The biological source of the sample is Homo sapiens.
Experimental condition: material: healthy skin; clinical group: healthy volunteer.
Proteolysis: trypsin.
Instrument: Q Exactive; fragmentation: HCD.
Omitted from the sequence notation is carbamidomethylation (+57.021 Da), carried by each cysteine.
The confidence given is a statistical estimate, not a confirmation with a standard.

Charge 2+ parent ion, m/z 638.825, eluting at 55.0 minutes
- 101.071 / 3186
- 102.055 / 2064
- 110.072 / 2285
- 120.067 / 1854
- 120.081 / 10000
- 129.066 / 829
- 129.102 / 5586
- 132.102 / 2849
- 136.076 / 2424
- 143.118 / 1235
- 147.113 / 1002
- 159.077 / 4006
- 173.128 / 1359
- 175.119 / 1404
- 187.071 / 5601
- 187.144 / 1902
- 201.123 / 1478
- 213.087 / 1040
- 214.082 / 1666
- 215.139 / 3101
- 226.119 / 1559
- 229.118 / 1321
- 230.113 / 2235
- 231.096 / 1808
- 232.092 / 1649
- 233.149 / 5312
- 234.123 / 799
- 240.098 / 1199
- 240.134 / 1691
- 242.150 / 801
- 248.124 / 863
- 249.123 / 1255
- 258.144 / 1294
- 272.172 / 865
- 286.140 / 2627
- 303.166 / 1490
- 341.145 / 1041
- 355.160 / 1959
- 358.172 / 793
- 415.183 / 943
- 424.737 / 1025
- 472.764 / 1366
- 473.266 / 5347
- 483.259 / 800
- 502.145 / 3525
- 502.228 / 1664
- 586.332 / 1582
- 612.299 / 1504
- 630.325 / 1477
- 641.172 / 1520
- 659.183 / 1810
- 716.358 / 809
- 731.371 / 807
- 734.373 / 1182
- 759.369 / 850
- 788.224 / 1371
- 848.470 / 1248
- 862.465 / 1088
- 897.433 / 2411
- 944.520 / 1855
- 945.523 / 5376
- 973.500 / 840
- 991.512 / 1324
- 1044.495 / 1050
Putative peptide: DAVEKPQEFTI (confident)
Modified residues: none | Molecular formula: C57H89N13O20 | Share of listed intensity explained: 42% | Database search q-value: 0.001 | From protein: Apolipoprotein B-100 (APOB, P04114) | Measured neutral mass: 1275.635 Da
Peak labels:
101.071	immonium Q
102.055	immonium E
120.081	immonium F
132.102	y1
159.077	a2
187.071	b2
215.139	y2-H2O
233.149	y2
258.144	a3
286.140	b3
355.160	int(PQE)
415.183	b4
483.259	int(EKPQ)
502.228	int(PQEF)
716.358	y6-H2O
734.373	y6
862.465	y7
897.433	b8
973.500	y8-H2O
991.512	y8
1044.495	b9